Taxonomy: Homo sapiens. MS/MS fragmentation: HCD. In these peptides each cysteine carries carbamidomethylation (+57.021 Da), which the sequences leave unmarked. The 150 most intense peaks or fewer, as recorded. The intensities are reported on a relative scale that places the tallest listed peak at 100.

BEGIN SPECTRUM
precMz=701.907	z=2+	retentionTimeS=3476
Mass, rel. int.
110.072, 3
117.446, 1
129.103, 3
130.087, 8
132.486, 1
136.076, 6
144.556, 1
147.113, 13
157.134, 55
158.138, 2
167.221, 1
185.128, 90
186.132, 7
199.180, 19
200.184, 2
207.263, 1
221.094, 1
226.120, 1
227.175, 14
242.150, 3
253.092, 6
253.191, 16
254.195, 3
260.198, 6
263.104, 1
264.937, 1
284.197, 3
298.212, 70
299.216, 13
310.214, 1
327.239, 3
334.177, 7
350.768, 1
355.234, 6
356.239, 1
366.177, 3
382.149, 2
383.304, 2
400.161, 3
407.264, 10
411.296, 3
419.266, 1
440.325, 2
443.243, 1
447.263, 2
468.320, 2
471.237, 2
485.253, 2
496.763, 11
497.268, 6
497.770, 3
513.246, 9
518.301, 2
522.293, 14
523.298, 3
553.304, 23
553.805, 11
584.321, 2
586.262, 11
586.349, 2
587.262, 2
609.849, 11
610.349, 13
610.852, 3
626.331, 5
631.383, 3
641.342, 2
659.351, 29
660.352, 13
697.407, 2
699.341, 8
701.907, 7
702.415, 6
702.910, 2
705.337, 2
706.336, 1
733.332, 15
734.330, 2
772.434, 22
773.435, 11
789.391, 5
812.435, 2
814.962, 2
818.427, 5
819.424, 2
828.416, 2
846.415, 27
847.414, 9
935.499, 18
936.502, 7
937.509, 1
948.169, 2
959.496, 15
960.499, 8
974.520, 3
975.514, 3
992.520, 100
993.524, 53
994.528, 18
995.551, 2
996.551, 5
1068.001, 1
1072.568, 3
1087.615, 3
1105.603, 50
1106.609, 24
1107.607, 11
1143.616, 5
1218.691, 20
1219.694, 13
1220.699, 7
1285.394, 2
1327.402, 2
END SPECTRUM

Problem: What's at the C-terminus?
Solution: K, lysine.

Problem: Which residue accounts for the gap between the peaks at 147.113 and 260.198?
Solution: Here the gap is 113.085, a match for leucine or isoleucine (L/I) with its residue mass of 113.084.

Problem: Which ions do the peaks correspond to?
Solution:
  147.113 y1
  260.198 y2
  407.264 y3
  522.293 y4
  659.351 y5
  772.434 y6
  935.499 y7
  992.520 y8
  496.763 y8^2
  1105.603 y9
  553.304 y9^2
  1218.691 y10
  609.849 y10^2
  185.128 b2
  298.212 b3
  411.296 b4
  468.320 b5
  631.383 b6
  996.551 b9
  1143.616 b10
  129.103 y1-H2O
  130.087 y1-NH3
  641.342 y5-H2O
  157.134 a2
  383.304 a4
  440.325 a5
  701.907 precursor^2
  199.180 int(LL-CO)
  227.175 int(LL)
  253.092 int(HD)
  263.104 int(DF)
  284.197 int(LLG)
  334.177 int(LGY)
  366.177 int(LHD)
  400.161 int(HDF)
  447.263 int(LLGY)
  471.237 int(GYLH)
  513.246 int(LHDF)
  110.072 immonium H
  136.076 immonium Y
  158.138 a2 isotope
  186.132 b2 isotope
  200.184 int(LL-CO) isotope
  299.216 b3 isotope
  497.268 y8^2 isotope
  497.770 y8^2 2nd isotope
  523.298 y4 isotope
  553.805 y9^2 isotope
  610.349 y10^2 isotope
  610.852 y10^2 2nd isotope
  660.352 y5 isotope
  702.415 precursor^2 isotope
  702.910 precursor^2 2nd isotope
  773.435 y6 isotope
  936.502 y7 isotope
  937.509 y7 2nd isotope
  993.524 y8 isotope
  994.528 y8 2nd isotope
  1106.609 y9 isotope
  1107.607 y9 2nd isotope
  1219.694 y10 isotope
  1220.699 y10 2nd isotope

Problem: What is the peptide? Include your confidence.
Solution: ALLLGYLHDFLK
Estimated confidence: 0.99
Alternatives: none

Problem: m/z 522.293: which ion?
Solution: Peak m/z 522.293 -> y4: the last 4 residues (DFLK), charge 1+.

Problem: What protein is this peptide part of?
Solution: Mortality factor 4-like protein 2 (MORF4L2, Q15014), residues 250 to 261.